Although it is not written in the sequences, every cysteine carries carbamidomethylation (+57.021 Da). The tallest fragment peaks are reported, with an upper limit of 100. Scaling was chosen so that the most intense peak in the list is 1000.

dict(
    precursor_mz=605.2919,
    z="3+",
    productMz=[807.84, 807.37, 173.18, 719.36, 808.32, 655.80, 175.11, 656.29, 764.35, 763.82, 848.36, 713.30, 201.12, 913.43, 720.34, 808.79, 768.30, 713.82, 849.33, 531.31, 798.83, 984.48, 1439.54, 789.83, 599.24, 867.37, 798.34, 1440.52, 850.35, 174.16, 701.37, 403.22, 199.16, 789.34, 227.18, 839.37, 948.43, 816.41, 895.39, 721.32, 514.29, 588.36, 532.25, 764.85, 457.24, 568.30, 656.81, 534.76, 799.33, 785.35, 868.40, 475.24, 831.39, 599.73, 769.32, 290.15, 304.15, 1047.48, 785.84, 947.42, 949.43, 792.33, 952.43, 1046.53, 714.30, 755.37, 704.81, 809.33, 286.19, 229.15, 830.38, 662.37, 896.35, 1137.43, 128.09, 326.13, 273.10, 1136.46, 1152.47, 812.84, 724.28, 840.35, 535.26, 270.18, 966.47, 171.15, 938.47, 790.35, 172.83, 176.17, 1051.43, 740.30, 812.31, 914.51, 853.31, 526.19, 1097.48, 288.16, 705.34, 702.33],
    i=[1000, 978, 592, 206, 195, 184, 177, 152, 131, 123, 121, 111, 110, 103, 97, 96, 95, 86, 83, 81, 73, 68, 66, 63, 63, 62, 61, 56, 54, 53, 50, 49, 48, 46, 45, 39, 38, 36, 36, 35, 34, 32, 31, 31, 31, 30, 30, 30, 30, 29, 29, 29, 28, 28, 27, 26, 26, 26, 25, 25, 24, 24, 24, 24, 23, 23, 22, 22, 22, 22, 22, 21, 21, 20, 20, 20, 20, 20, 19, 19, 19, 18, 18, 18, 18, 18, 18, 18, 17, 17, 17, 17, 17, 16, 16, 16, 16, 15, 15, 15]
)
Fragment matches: 173.18 a(2); 175.11 y(1); 201.12 b(2); 288.16 b(3); 290.15 y(2); 403.22 y(3); 514.29 y(4)-NH3; 526.19 b(5); 531.31 y(4); 532.25 y(4) isotope; 588.36 y(10)^2; 662.37 y(5); 701.37 y(6)-H2O; 702.33 y(6)-H2O isotope; 713.30 y(12)^2; 719.36 y(6); 720.34 y(6) isotope; 764.35 y(13)^2; 768.30 b(7); 769.32 b(7) isotope; 807.84 y(14)^2; 830.38 y(7)-H2O; 831.39 y(7)-NH3; 848.36 y(7); 849.33 y(7) isotope; 867.37 b(8); 868.40 b(8) isotope; 947.42 y(8); 948.43 b(9)-H2O; 949.43 b(9)-H2O isotope; 966.47 b(9); 1046.53 y(9)
Interpretation: SLSTDLEVVEGMQIDR and a sodium ion in place of a proton (+21.982 Da), position not fixed by the fragments
Probability correct: 90%

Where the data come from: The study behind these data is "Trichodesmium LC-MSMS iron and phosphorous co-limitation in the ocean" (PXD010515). Sample from Trichodesmium erythraeum IMS101. Sample details: strain: IMS101. The proteins underwent trypsin digestion. Run on Orbitrap Fusion. Fragment tolerance: 0.5 m/z.